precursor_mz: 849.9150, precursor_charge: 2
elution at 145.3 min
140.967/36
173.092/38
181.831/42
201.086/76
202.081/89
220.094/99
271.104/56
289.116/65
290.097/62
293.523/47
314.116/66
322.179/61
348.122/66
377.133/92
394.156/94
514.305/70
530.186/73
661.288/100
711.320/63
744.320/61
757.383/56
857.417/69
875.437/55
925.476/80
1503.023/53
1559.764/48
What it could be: {"EAMTDIITLFGLSSNS": "fairly confident"}
Modifications: none; Calculated monoisotopic mass: 1697.8182 Da; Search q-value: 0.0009; Protein's organism: Homo sapiens
Fragment matches:
220.094: y2
394.156: y4
711.320: y7
925.476: y9
201.086: b2
661.288: b6
202.081: y2-H2O
289.116: y3-H2O
290.097: y3-NH3
377.133: y4-NH3
314.116: b3-H2O
530.186: b5-H2O
857.417: b8-H2O
173.092: a2
348.122: internal MTD

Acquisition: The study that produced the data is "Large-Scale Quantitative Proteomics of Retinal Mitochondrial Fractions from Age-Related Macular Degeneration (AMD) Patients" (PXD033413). Origin (species): Homo sapiens. Peptides were produced with trypsin as the protease. The data come from Orbitrap Fusion Lumos.